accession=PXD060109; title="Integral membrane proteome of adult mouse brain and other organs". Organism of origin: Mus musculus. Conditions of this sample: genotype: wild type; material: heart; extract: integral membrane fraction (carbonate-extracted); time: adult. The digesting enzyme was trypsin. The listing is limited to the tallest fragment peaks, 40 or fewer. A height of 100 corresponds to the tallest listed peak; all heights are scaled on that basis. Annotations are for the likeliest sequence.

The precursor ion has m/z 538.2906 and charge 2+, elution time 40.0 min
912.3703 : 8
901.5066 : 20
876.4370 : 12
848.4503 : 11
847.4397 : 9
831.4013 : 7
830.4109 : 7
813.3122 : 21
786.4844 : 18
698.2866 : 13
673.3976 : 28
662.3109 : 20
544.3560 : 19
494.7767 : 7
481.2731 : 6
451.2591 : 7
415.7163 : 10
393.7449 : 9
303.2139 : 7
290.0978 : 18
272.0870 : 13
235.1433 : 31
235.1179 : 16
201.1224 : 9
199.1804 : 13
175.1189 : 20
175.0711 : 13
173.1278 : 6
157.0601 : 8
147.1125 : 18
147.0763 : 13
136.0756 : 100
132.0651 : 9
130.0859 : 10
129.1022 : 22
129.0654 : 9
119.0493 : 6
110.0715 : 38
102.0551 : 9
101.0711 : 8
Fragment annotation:
mz,ion
147.1125,y1
303.2139,y2
544.3560,y4
673.3976,y5
786.4844,y6
393.7449,y6 2+
901.5066,y7
451.2591,y7 2+
494.7767,y8 2+
175.0711,b2
290.0978,b3
129.1022,y1-H2O
130.0859,y1-NH3
157.0601,b2-H2O
272.0870,b3-H2O
147.0763,a2
101.0711,imm. Q
102.0551,imm. E
Peptide: SSDLEQLRK, very high
PTMs: none
Monoisotopic mass: 1074.5669 Da
Matched intensity: 39%
Bonds covered: 7 of 8
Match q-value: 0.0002
Order not shown by the fragments: Q6-L7